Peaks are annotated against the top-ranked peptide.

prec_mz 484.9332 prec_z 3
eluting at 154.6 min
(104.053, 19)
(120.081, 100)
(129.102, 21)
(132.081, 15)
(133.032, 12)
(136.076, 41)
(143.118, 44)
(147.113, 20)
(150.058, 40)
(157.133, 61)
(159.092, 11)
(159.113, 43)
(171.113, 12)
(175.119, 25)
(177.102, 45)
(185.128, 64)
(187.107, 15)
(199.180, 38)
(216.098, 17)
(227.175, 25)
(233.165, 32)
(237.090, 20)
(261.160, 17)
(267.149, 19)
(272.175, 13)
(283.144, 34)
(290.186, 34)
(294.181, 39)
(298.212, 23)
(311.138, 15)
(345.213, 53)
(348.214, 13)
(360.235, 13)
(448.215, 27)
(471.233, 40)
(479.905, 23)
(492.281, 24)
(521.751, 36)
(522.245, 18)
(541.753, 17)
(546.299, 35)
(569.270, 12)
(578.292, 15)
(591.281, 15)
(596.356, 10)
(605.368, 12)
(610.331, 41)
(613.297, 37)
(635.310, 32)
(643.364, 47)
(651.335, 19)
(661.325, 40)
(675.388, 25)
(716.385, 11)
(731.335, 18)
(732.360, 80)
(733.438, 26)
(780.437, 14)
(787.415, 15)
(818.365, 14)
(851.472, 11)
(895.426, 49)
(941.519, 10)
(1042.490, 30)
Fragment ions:
y1 175.12
y2 360.24
y4 546.30
y5 661.33
y6 732.36
y7 895.43
y7++ 448.22
y8 1042.49
y8++ 521.75
y9++ 578.29
b2 185.13
b3 298.21
a2 157.13
F immonium 120.08
Y immonium 136.08
Plausible peptides:
1) LALLFYADGEK[+57.0215]R (85%)
Theoretical neutral mass: 1451.7773 Da; Stretches of unproven order: L1-A2, G9-E10

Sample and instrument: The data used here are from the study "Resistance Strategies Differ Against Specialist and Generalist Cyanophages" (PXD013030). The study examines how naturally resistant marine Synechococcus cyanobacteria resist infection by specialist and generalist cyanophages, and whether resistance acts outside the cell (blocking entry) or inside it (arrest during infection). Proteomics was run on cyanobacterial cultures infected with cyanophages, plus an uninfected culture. Experimental condition: organism: Synechococcus; treatment: uninfected. Protein cleavage by trypsin. Precursors were fragmented using HCD; instrument: Q Exactive.